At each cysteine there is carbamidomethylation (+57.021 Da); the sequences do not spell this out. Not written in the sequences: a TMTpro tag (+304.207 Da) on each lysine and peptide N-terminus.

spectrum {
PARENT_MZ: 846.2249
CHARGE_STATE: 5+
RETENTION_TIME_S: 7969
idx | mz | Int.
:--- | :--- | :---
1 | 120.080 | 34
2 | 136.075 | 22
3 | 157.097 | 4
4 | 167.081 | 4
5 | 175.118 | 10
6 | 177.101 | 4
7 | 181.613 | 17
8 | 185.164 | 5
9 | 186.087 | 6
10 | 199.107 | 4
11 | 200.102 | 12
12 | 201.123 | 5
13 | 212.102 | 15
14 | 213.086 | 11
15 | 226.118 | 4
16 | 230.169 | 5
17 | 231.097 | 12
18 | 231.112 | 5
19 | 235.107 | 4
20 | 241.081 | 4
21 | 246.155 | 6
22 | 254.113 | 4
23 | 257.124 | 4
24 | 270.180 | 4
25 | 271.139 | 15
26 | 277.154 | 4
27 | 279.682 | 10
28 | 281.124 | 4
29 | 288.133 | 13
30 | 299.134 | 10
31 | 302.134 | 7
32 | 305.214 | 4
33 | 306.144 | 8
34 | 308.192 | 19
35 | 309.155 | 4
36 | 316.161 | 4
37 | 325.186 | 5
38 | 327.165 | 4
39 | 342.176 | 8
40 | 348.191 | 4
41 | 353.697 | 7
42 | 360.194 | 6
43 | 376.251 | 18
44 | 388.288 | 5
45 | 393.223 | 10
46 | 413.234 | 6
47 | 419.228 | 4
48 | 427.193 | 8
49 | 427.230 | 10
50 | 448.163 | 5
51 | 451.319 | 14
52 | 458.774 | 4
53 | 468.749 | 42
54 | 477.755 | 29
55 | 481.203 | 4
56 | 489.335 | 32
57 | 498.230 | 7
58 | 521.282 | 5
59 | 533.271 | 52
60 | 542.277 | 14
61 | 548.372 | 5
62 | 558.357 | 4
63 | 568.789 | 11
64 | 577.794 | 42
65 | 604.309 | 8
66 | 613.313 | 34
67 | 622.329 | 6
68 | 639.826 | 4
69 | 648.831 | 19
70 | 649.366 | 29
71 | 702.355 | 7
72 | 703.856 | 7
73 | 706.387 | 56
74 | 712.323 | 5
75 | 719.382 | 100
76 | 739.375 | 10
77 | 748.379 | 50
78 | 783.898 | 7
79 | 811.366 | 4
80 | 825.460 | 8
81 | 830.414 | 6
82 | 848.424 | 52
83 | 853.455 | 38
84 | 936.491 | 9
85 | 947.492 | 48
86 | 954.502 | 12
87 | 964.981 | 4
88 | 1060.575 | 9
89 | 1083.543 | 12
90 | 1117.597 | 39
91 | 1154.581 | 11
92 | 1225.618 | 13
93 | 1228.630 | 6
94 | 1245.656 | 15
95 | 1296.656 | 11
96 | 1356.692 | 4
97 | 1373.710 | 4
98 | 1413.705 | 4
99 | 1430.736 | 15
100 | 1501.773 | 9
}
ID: ALCGFTEAAAQAAYLVGVSDPNSQAGQQGLVEPTQFAR
P(correct): 99%
Lower-ranked matches: none
Modifications: only the fixed ones
Formula: C178[13C]7H289N49[15N]2O60S
Theoretical neutral mass: 4226.1027 Da
Precursor error: -3.4 ppm
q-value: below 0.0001
Measured neutral mass: 4226.088 Da
Fragment annotation:
- immonium F, 120.080
- immonium Y, 136.075
- int VG, 157.097
- y1+, 175.118
- int GQ, 186.087
- int PT, 199.107
- int AQ, 200.102
- int PN, 212.102
- int DP, 213.086
- int TE, 231.097
- int AY, 235.107
- y2+, 246.155
- int QQ, 257.124
- int LVG, 270.180
- int AAQ, 271.139
- int YL, 277.154
- int PNS-H2O, 281.124
- int GFT-H2O, 288.133
- int PNS, 299.134
- int TEA, 302.134
- whole tag, 305.214
- int GFT, 306.144
- int PTQ-H2O, 309.155
- int PTQ, 327.165
- int AAAQ, 342.176
- int AYL, 348.191
- y6++, 360.194
- b1+, 376.251
- y3+, 393.223
- int AAYL, 419.228
- int PNSQ, 427.193
- int QQGL, 427.230
- b2+, 489.335
- int PNSQA, 498.230
- y4+, 521.282
- y5+, 622.329
- b3+, 649.366
- y6-NH3+, 702.355
- b4+, 706.387
- y6+, 719.382
- a5+, 825.460
- y7-H2O+, 830.414
- y7+, 848.424
- b5+, 853.455
- b6-H2O+, 936.491
- y8+, 947.492
- b6+, 954.502
- y9+, 1060.575
- b7+, 1083.543
- y10+, 1117.597
- b8+, 1154.581
- b9+, 1225.618
- y11-NH3+, 1228.630
- y11+, 1245.656
- b10+, 1296.656
- y12-NH3+, 1356.692
- y12+, 1373.710
- y13-NH3+, 1413.705
- y13+, 1430.736
- y14+, 1501.773

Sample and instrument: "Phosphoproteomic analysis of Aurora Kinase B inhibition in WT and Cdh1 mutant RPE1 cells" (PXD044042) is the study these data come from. Sampled organism(s): Homo sapiens. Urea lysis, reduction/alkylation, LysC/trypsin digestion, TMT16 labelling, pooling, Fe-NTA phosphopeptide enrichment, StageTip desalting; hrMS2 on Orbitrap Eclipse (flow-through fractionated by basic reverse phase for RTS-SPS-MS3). Conditions of this sample: strain: RPE1; material: cells; tmt mix: wild type and Cdh1 mutant, barasertib and untreated. The sample was digested using trypsin. The measurements used Orbitrap Eclipse as the mass spectrometer and HCD for fragmentation.